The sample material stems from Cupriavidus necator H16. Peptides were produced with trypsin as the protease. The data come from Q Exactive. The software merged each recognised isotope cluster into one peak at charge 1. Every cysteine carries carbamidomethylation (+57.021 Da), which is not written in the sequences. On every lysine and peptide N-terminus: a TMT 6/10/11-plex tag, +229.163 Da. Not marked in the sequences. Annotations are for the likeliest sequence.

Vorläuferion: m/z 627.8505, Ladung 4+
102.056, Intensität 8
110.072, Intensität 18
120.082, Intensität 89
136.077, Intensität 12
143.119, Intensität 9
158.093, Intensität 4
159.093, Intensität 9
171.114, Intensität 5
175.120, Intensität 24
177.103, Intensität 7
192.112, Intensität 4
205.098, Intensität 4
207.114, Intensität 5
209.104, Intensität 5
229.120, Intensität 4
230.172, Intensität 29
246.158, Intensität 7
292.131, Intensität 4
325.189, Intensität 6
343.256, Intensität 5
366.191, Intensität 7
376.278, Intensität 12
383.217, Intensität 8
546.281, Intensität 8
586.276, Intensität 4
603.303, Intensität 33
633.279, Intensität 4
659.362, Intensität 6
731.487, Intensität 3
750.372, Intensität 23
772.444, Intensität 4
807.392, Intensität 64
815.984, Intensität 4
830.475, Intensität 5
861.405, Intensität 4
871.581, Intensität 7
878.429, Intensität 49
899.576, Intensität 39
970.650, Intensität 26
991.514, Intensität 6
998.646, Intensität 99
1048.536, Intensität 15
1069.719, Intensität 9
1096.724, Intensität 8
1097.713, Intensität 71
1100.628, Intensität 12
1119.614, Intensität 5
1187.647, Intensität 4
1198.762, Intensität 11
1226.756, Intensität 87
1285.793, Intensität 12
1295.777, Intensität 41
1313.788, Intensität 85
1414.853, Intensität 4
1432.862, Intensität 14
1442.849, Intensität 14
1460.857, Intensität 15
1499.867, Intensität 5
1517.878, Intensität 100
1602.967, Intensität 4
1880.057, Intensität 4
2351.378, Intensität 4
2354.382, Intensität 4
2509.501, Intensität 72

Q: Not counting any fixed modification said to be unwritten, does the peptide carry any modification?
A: No reportable modification.

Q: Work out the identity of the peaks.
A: imm. E (102.056), imm. H (110.072), imm. F (120.082), imm. Y (136.077), internal AV-CO (143.119), y_1-NH3 (158.093), internal AV (171.114), y_1 (175.120), internal FG-CO (177.103), y_3²⁺ (192.112), internal FG (205.098), internal HA (209.104), internal VE (229.120), intact tag (230.172), y_2 (246.158), internal SFG (292.131), y_3-NH3 (366.191), y_3 (383.217), y_4 (546.281), y_5-NH3 (586.276), y_5 (603.303), b_3 (731.487), y_6 (750.372), y_7 (807.392), b_12²⁺ (815.984), y_8-NH3 (861.405), a_5 (871.581), y_8 (878.429), b_5 (899.576), a_6 (970.650), y_9 (991.514), b_6 (998.646), y_10 (1048.536), a_7 (1069.719), b_7 (1097.713), a_8 (1198.762), b_8 (1226.756), a_9 (1285.793), b_9-H2O (1295.777), b_9 (1313.788), a_10 (1432.862), b_10-H2O (1442.849), b_10 (1460.857), b_11-H2O (1499.867), b_11 (1517.878)

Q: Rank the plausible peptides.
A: SGKPAVVESFGLAGFGYHAR (confidence 0.99)

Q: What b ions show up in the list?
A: b3, b5, b6, b7, b8, b9, b10, b11 and b12.

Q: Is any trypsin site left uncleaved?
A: No, none.

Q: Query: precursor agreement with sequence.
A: The error is +1.5 ppm relative to the theoretical m/z of 627.8495.